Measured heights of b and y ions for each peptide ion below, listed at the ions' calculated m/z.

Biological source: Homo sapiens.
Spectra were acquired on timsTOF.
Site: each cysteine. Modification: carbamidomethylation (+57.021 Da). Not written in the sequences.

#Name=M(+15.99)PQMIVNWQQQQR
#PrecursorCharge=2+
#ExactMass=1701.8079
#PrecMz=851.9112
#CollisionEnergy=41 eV
(373.154 608) <b3>
(431.236 608) <y3>
(504.194 1000) <b4>
(559.295 518) <y4>
(617.279 273) <b5>
(687.353 413) <y5>
(716.347 70) <b6>
(873.433 350) <y6>
(987.476 357) <y7>
(1016.469 378) <b8>
(1086.544 427) <y8>
(1144.528 329) <b9>
(1199.628 154) <y9>
(1555.780 287) <y12>

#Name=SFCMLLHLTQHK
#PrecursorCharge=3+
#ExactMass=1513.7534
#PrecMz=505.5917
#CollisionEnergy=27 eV
(382.214 573) <y6(2+)>
(513.278 1000) <y4>
(626.362 764) <y5>
(640.834 798) <y10(2+)>
(752.347 461) <b6>
(763.421 416) <y6>

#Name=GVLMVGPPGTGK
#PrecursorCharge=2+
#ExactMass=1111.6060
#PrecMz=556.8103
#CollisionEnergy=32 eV
(270.181 388) <b3>
(362.203 478) <y4>
(459.256 439) <y5>
(556.309 408) <y6>
(557.312 388) <b6>
(613.330 726) <y7>
(654.364 64) <b7>
(712.399 1000) <y8>
(843.439 484) <y9>
(909.486 236) <b10>
(956.523 433) <y10>

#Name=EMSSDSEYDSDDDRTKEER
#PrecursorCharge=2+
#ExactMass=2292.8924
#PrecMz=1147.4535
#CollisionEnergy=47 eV
(662.347 616) <y5>
(766.256 822) <b7>
(933.475 123) <y7>
(1044.346 1000) <b9>
(1048.502 726) <y8>